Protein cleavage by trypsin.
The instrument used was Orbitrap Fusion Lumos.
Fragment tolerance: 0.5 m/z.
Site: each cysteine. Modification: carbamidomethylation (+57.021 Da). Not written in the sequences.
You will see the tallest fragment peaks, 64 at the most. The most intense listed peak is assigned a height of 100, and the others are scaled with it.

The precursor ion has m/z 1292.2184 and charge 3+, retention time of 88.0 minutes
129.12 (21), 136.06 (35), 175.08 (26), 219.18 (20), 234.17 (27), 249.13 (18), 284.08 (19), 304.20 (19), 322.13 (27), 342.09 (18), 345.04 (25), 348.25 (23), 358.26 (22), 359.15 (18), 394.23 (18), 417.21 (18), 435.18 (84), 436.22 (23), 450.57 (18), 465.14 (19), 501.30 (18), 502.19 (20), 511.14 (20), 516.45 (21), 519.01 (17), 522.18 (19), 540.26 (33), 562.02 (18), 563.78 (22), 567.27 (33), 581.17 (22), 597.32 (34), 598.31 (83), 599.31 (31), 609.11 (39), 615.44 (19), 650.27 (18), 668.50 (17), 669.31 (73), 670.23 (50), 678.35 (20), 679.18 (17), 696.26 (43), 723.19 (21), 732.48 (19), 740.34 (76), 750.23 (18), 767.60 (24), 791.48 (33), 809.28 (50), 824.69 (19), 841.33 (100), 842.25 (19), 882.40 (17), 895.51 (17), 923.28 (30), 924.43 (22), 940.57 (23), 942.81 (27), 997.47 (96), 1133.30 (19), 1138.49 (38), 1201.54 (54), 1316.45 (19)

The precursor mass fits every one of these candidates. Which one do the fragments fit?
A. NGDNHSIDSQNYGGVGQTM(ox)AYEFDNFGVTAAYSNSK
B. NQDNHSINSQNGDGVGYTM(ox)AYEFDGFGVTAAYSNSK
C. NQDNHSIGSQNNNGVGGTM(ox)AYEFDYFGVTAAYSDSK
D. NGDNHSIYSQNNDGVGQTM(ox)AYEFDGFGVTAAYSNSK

NQDNHSINSQNGDGVGYTM(ox)AYEFDGFGVTAAYSNSK (B). Series b and y, matched ions: 12 for A, 19 for B, 13 for C and 14 for D.

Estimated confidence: secure, 99%
Peak identities: 129.12 (y1-18); 136.06 (imm. Y); 234.17 (y2); 348.25 (y3); 358.26 (b3); 417.21 (y4-18); 435.18 (y4); 436.22 (y4 iso1); 581.17 (a5 or y5-17); 598.31 (y5); 599.31 (y5 iso1); 609.11 (b5); 669.31 (y6); 696.26 (b6); 732.48 (y14^2 or b14-18^2); 740.34 (y7); 809.28 (b7); 841.33 (y8); 842.25 (y8 iso1); 923.28 (b8); 924.43 (b8 iso1); 940.57 (y9); 997.47 (y10); 1138.49 (b10); 1201.54 (y12); 1316.45 (y13)